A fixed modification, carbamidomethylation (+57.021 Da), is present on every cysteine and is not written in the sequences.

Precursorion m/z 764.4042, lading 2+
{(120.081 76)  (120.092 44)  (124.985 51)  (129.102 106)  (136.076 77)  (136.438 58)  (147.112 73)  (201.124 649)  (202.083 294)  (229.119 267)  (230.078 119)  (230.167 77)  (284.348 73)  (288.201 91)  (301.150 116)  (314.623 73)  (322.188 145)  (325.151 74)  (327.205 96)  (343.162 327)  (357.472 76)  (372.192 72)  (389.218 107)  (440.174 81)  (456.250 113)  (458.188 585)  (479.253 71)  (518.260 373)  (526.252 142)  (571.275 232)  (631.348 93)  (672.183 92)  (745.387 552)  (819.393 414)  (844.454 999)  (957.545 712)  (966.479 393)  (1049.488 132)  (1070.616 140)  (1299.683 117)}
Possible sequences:
1. DLNDLIVNIEQNK (99%)
Modified residues: none | Formula: C65H110N18O24 | Bonds covered: 10 of 12 | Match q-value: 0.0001 | Source protein: Rhythmically expressed gene 2 protein-like (LOC113503717, A0A7E5WLN0) | Protein positions: 229-241 | Taxon: Trichoplusia ni
Assigned peaks: y7 at 844.454, y8 at 957.545, a2 at 201.124, b4 at 458.188, y6 at 745.387, y4 at 518.260, b3 at 343.162, internal-ND-CO at 202.083, b2 at 229.119, b5 at 571.275, y9 at 1070.616, internal-ND at 230.078, y11 at 1299.683, internal-LNDL at 456.250, y3 at 389.218, y1-H2O at 129.102, internal-IVN at 327.205, y5 at 631.348, b4-H2O at 440.174, b3-H2O at 325.151, y1 at 147.112, y3-NH3 at 372.192

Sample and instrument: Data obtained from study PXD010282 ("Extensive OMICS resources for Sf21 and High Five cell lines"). Species in the dataset: Spodoptera frugiperda and Trichoplusia ni. Conditions of this sample: strain: High Five; material: cells; extract: tryptic peptides, high pH reversed-phase prefractionated; method: MaxQuant Andromeda peak list, HCD FTMS. Enzyme: trypsin. These are deconvoluted peaks, so an ion of higher charge, the precursor included, can appear at its 1+ m/z.